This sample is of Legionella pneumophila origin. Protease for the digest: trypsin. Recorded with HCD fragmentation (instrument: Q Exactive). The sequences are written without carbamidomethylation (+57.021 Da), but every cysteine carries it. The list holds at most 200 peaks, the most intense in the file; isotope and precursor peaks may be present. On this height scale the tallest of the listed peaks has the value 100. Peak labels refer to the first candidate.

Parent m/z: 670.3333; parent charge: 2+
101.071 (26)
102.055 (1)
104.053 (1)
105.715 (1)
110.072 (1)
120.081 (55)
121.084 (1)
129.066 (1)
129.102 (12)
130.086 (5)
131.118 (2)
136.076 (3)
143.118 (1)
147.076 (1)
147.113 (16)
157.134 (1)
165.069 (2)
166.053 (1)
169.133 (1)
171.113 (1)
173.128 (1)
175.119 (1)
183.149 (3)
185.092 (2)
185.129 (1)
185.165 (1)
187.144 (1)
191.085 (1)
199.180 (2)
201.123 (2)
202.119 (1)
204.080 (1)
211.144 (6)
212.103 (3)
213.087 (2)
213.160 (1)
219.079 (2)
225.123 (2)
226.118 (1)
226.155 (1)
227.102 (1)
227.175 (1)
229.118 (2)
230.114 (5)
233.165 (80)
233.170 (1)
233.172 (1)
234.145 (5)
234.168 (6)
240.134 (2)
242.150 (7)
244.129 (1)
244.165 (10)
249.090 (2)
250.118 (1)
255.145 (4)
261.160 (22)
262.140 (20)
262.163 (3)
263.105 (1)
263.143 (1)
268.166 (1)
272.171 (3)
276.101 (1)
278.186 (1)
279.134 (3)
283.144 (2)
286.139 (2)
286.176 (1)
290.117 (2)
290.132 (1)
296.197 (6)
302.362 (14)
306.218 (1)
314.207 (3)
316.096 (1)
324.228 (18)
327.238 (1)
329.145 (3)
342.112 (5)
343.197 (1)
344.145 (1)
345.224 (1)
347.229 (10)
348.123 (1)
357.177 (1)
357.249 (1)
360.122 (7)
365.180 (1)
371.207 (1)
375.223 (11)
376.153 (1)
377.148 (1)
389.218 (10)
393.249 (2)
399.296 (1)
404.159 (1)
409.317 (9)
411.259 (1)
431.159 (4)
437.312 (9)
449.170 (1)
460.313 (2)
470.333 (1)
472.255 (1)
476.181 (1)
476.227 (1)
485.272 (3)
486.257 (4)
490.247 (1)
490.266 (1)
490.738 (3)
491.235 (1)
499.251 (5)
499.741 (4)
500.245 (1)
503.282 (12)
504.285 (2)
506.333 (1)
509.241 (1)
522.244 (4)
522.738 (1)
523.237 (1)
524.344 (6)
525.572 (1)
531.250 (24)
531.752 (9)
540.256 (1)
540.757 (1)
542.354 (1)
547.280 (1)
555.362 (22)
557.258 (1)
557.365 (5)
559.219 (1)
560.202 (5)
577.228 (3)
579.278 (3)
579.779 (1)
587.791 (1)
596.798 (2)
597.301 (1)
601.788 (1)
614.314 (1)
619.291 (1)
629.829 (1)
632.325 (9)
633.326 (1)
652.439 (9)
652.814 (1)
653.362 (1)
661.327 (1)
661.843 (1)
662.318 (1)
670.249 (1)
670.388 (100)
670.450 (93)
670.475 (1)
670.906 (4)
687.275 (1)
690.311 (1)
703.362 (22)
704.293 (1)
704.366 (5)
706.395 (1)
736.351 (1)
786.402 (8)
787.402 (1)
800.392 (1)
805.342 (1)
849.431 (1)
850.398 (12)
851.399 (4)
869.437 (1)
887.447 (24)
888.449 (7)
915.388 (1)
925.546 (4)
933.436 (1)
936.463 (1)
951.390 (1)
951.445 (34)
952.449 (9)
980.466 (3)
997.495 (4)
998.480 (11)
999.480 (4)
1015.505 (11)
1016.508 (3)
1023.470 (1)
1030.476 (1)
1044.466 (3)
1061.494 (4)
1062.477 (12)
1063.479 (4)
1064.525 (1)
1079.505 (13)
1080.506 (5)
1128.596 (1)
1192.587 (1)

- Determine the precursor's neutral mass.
  Neutral mass = 2 × (m/z − 1.00728) = 1338.652 Da.

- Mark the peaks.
  a2 (233.17) | immonium F (120.08) | y8 (951.45) | immonium Q (101.07) | y9-18^2+ (531.25) | y8-64 (887.45) | y6 (703.36) | b2 (261.16) | y2 (262.14) | y1 (147.11) | y9 (1079.51) | y4 (503.28) | y1-18 (129.10) | y9-17 (1062.48) | y7 (850.40) | y3 (375.22) | y9-64 (1015.51) | b3 (389.22) | y5 (632.33) | y9-18^2+ 13C (531.75) | y8 13C (952.45) | y7-64 (786.40) | y8-64 13C (888.45) | internal-LQ (242.15) | y9 13C (1080.51) | internal-QT (230.11) | y1-17 (130.09) | y6 13C (704.37) | y4-17 (486.26) | b9-17 (1061.49) | y7 13C (851.40) | y9-17 13C (1063.48) | y4-18 (485.27) | internal-AEQ (329.15) | b2 13C (262.16) | internal-QT-18 (212.10) | y9-64 13C (1016.51) | y4 13C (504.29) | internal-LD-28 (201.12) | internal-LD (229.12) | internal-TM[+15.9949] (249.09) | y10^2+ (596.80) | internal-M[+15.9949]A (219.08) | y9^2+ (540.26) | b4-18 (472.26) | b4 (490.27) | y2-18 (244.13) | y10-18^2+ (587.79) | y7-64 13C (787.40) | immonium F 13C (121.08) | y8-18 (933.44) | y10 (1192.59) | y5-18 (614.31) | internal-QLD (357.18) | y10-64 (1128.60) | internal-TM[+15.9949]AE (449.17) | parent-18^2+ (661.33) | internal-M[+15.9949]AE (348.12) | y8^2+ (476.23) | internal-M[+15.9949]AEQ (476.18) | y9^2+ 13C (540.76) | internal-M[+15.9949]A-28 (191.09) | y10^2+ 13C (597.30) | b5-18 (619.29) | immonium M (104.05) | y5 13C (633.33) | internal-QTM[+15.9949] (377.15) | b3-18 (371.21) | y2 13C (263.14) | immonium E (102.06) | internal-LQT (343.20) | internal-QT-28 (202.12)

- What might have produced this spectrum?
  FLQTM[+15.9949]AEQLDK
Confidence: secure

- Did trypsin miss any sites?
  No site was missed.

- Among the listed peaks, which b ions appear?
  b2, b3 and b4.

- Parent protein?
  Lpg0634 family Dot/Icm T4SS effector (O6C86_12840, A0AAP8XS98), residues 248 to 258; number of other genes with the same peptide: 6.

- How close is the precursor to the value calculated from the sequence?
  The error is +2.3 ppm relative to the theoretical m/z of 670.3318.